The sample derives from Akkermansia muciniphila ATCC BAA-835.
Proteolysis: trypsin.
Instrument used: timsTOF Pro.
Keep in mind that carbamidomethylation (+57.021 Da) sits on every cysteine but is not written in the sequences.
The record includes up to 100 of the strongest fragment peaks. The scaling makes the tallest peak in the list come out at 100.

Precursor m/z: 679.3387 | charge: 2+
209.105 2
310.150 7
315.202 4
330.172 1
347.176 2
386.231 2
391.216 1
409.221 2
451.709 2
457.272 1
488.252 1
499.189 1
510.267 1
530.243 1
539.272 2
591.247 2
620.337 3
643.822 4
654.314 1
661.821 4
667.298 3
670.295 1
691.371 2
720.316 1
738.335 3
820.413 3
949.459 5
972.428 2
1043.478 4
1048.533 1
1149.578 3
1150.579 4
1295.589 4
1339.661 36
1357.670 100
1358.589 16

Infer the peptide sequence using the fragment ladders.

A precursor at m/z 679.3387 with charge 2+ means a neutral mass of 1356.663 Da.

Reading the y ions from the C-terminus, with water plus a proton (19.018) as the start:
y(n) 315.202: +296.184 = an unread stretch
y(n) 457.272: +142.070 = tentatively A + A
y(n) 620.337: +163.065 = Y
y(n) 691.371: +71.034 = A
y(n) 820.413: +129.042 = E
y(n) 949.459: +129.046 = E
y(n) 1048.533: +99.074 = V
y(n) 1149.578: +101.045 = T
Difference between MH+ and the last y ion: 208.09 = a gap, perhaps A + H

b ions in order from the N-terminus, measured from a proton (1.007):
b2 209.105: +208.098 = a gap, perhaps A + H
b3 310.150: +101.045 = T
b4 409.221: +99.071 = V
b6 667.298: +258.077 = tentatively E + E
b7 738.335: +71.037 = A
b9 972.428: +234.093 = a gap, perhaps A + Y, or F + S, or H + P
b10 1043.478: +71.050 = A
Beyond the last b ion, up to the whole peptide (MH+, less water): 296.18 = an unread stretch

b 972.428 plus y 457.272 differs from the neutral mass plus two protons by 71.02 = A

That gives (208.098 Da)TVEEAYAA(296.184 Da); these steps do not settle the rest.

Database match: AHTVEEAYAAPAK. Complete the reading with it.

Gap 208.098 -> AH (208.096)
Gap 296.184 -> PAK (296.185)
Whole peptide: calculated 1356.667 Da, measured 1356.663.

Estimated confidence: secure, 99%
Annotated peaks:
* 315.202 = y3+
* 457.272 = y5+
* 620.337 = y6+
* 691.371 = y7+
* 820.413 = y8+
* 949.459 = y9+
* 1048.533 = y10+
* 1149.578 = y11+
* 643.822 = y12++
* 209.105 = b2+
* 310.150 = b3+
* 409.221 = b4+
* 667.298 = b6+
* 738.335 = b7+
* 972.428 = b9+
* 1043.478 = b10+
* 391.216 = b4-H2O+
* 1357.670 = p+
* 1150.579 = y11+ isotope